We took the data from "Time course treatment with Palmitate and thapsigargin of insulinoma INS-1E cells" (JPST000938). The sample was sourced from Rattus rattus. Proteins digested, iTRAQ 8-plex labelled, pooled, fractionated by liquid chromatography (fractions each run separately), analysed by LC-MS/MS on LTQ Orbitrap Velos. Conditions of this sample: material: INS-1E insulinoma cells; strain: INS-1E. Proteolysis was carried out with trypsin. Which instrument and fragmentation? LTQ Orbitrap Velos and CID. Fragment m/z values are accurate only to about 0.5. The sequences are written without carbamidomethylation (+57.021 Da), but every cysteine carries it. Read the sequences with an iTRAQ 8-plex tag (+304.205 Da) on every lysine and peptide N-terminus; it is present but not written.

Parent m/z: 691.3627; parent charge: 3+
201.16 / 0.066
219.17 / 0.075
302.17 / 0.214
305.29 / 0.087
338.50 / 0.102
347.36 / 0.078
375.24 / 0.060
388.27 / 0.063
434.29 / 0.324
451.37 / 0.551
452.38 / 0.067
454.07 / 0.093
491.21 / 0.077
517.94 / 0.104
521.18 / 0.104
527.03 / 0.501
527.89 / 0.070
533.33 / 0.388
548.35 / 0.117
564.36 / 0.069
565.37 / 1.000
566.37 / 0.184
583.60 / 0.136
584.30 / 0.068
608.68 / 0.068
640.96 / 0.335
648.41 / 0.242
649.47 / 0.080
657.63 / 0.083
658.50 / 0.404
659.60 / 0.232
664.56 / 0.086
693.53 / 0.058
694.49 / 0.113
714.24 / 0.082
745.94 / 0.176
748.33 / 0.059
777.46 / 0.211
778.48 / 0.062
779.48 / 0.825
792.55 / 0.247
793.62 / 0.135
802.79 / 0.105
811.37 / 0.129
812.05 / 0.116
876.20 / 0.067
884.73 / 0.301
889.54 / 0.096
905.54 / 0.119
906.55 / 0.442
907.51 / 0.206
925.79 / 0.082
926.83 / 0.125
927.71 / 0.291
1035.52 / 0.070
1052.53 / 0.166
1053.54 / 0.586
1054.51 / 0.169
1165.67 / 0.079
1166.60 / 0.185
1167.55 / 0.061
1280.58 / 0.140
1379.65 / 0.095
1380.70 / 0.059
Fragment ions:
451.37	y1 +K
565.37	y2 +N
693.53	y3 +Q
347.36	y3^2
792.55	y4 +V
907.51	y5 +N[Deamidated]
584.30	y7^2 +M[Oxidation]L
434.29	b1 +E
533.33	b2 +V
777.46	b4 +DE
905.54	b5 +Q
1052.53	b6 +M[Oxidation]
527.03	b6^2
1165.67	b7 +L
583.60	b7^2
1280.58	b8 +N[Deamidated]
640.96	b8^2
1379.65	b9 +V
811.37	b11^2 +QN
548.35	y2-NH3
889.54	y5-H2O
1035.52	b6-NH3
517.94	b6-H2O^2
648.41	b3 or y8^2
452.38	y1 M+1
566.37	y2 M+1
778.48	b4 M+1
793.62	y4 M+1
1380.70	b9 M+1
Proposed peptides:
  EVDEQM[Oxidation]LN[Deamidated]VQNK (prob. 98%)
PTMs: oxidation on M6 and deamidation on N8
Chemical formula: C73[13C]14H146N22[15N]2O31S
Calculated mass: 2071.0717 Da
Precursor mass error: -2.6 ppm
Matched intensity: 51%
Bond coverage: 10 of 11
Measured neutral mass: 2071.066 Da